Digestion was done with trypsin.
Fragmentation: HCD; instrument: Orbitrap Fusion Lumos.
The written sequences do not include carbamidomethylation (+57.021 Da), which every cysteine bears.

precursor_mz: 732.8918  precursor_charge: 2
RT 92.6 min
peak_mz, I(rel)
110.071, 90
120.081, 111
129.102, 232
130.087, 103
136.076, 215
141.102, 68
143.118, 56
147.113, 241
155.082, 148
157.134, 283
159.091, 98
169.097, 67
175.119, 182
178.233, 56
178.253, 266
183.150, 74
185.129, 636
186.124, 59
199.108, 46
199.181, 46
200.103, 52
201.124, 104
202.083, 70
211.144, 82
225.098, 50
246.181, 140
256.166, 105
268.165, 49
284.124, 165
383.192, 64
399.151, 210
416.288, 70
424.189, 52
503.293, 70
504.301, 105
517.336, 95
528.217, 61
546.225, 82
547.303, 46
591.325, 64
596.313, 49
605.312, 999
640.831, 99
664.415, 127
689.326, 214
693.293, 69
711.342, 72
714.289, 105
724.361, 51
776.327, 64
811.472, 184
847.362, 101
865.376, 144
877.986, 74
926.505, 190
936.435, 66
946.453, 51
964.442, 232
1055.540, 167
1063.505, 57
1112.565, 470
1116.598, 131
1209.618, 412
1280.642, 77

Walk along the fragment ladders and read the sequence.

The precursor m/z of 732.8918 at charge 2+ translates to a neutral mass of 1463.769 Da.

For the y series, read from the C-terminus and start from water plus a proton (19.018):
y1 147.113: +128.095 = K
y2 246.181: +99.068 = V
y4 416.288: +170.107 = a gap that may be A + V, or G + L/I (this step gives no order)
y5 517.336: +101.048 = T
y7 811.472: +294.136 = maybe F + F
y8 926.505: +115.033 = D
y9 1055.540: +129.035 = E
y10 1112.565: +57.025 = G
y11 1209.618: +97.053 = P
Last y ion to MH+: 255.16 = a gap that may be R + V (this step gives no order)

b fragments, read from the N-terminus, starting with one proton (1.007):
b2 185.129: +184.122 = a gap that may be A + L/I (this step gives no order)
b3 256.166: +71.037 = A

These steps get as far as [gap 184.122]APGED[gap 294.136]T[gap 170.107]VK, leaving the gaps open.

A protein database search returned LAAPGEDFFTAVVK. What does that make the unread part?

184.122 = LA (calculated 184.121)
294.136 = FF (calculated 294.137)
170.107 = AV (calculated 170.106)
Its calculated mass is 1463.766 Da, and the precursor gives 1463.769.

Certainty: 0.99
Fragment ions: 120.081 (imm(F)), 129.102 (y1-H2O), 130.087 (y1-NH3), 141.102 (int(AP-CO)), 147.113 (y1), 155.082 (int(PG)), 157.134 (a2), 169.097 (int(AP)), 185.129 (b2), 246.181 (y2), 256.166 (b3), 284.124 (int(PGE)), 399.151 (int(PGED)), 416.288 (y4), 517.336 (y5), 596.313 (y11-H2O^2), 605.312 (y11^2), 640.831 (y12^2), 693.293 (int(PGEDFF)), 811.472 (y7), 926.505 (y8), 1055.540 (y9), 1112.565 (y10), 1209.618 (y11)